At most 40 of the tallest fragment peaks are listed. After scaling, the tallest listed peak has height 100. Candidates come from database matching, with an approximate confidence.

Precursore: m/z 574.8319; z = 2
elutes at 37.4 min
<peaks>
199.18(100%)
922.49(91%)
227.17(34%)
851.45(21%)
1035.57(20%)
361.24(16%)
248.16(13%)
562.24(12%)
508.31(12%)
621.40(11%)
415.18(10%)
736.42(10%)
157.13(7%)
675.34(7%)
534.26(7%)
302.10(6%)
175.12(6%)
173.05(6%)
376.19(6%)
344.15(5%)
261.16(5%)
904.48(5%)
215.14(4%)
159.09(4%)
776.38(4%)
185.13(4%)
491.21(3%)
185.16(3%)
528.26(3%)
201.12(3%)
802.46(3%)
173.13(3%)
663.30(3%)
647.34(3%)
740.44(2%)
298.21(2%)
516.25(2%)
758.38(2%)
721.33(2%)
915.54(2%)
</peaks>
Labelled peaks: 157.13 = int LA-CO | 185.13 = int LA | 199.18 = a2 | 215.14 = int LT | 227.17 = b2 | 248.16 = y2 | 261.16 = int LF | 298.21 = b3 | 302.10 = int ADD | 344.15 = int DDL | 361.24 = y3 | 376.19 = int DLF | 415.18 = int LADD | 491.21 = int DDLF | 508.31 = y4 | 528.26 = b5 | 621.40 = y5 | 736.42 = y6 | 851.45 = y7 | 904.48 = y8-H2O | 922.49 = y8 | 1035.57 = y9
Best match: LLADDLFLTK (99%)
Modified residues: none | Chemical formula: C54H89N11O16 | Calculated monoisotopic mass: 1147.6489 Da | Explained intensity: 84% | Backbone bonds with an ion: 8 of 9

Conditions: The biological source of the sample is Nicotiana benthamiana. The sample: material: leaf; treatment: biotin labelling; time: 30 min; extract: streptavidin enrichment of biotinylated proteins. Enzymatic digestion was performed using trypsin. These are HCD spectra acquired on Q Exactive.